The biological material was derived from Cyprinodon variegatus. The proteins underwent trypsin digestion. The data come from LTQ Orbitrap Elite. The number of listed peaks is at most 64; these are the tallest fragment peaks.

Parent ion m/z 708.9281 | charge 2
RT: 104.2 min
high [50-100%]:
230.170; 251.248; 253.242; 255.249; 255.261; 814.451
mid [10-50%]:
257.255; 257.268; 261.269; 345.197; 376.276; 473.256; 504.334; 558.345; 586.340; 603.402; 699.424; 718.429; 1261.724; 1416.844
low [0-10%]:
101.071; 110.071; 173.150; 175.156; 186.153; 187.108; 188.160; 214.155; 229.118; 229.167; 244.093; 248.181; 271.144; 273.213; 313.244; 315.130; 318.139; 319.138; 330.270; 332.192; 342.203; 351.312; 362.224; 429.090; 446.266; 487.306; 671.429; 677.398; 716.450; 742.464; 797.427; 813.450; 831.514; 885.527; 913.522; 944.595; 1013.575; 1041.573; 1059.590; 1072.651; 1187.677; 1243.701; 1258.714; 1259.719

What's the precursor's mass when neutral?
1415.842 Da, which is the difference m/z − 1.00728 multiplied by 2.

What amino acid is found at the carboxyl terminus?
K, lysine.

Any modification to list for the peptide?
Yes. Present: a TMT 6/10/11-plex tag on the N-terminus and a TMT 6/10/11-plex tag on K8.

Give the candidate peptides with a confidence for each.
{"[+229.1629]-DQLLDVQK[+229.1629]": 0.99}

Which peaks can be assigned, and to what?
mz,ion
376.276,y1 +K[+229.1629]
504.334,y2 +Q
603.402,y3 +V
718.429,y4 +D
831.514,y5 +L
944.595,y6 +L
1072.651,y7 +Q
345.197,b1 +[+229.1629]-D
473.256,b2 +Q
586.340,b3 +L
699.424,b4 +L
814.451,b5 +D
913.522,b6 +V
1041.573,b7 +Q
487.306,y2-NH3
797.427,b5-NH3
558.345,a3
671.429,a4
885.527,a6
1416.844,p
342.203,internal-LLD
101.071,immonium Q
230.170,tag ion

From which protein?
Multifunctional fusion protein (A0A3Q2EDG7), residues 359 to 366 (not unique: other genes encoding it, 1).

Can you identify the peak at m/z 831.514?
m/z 831.514 = y5; the last 5 residues (LDVQK), charge 1+.

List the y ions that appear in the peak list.
y1, y2, y3, y4, y5, y6 and y7.

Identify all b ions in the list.
b1, b2, b3, b4, b5, b6 and b7.